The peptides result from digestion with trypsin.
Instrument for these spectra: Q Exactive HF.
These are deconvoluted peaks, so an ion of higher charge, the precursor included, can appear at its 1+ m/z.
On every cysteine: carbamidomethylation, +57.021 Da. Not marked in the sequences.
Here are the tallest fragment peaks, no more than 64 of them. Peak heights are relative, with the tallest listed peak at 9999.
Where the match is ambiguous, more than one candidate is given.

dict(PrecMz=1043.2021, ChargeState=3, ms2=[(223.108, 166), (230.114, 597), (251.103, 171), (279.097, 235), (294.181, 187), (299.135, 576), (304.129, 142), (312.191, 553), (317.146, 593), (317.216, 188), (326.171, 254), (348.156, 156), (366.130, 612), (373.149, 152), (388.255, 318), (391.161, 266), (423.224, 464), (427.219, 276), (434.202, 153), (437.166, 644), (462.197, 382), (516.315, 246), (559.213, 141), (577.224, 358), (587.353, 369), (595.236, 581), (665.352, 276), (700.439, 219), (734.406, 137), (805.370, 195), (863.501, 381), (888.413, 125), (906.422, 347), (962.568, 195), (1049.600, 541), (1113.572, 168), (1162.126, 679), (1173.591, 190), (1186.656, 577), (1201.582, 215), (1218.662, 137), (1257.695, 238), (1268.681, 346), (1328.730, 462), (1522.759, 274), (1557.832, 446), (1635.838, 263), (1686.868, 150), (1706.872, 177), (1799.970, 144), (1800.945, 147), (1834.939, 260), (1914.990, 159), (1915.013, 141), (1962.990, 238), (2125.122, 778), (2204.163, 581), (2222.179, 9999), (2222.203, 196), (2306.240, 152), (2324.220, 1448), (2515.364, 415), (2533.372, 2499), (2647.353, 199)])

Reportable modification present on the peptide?
Negative.

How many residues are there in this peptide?
It has 30 residues.

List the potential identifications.
SAASYDPITPPLDLETQAAHSVYLAQAGIK - 99%

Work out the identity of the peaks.
- y21, 2222.179
- y24, 2533.372
- y20, 2125.122
- y22²⁺, 1162.126
- int(ASYD), 437.166
- int(SYD), 366.130
- b3, 230.114
- b4, 317.146
- b6, 595.236
- y21-H2O, 2204.163
- y11, 1186.656
- b4-H2O, 299.135
- int(PIT), 312.191
- y10, 1049.600
- int(PPLD), 423.224
- y13, 1328.730
- y15, 1557.832
- y24-H2O, 2515.364
- b5-H2O, 462.197
- y8, 863.501
- y6, 587.353
- b6-H2O, 577.224
- b9, 906.422
- y4, 388.255
- int(DPIT), 427.219
- int(PPLDLE), 665.352
- int(DPI), 326.171
- y5, 516.315
- y12, 1257.695
- int(YD), 279.097
- y7, 700.439
- y9, 962.568
- b8, 805.370
- y3, 317.216
- y6²⁺, 294.181
- int(SY), 251.103
- int(SY-CO), 223.108
- y18, 1914.990
- y16, 1686.868
- y17, 1799.970
- y23²⁺, 1218.662
- b9-H2O, 888.413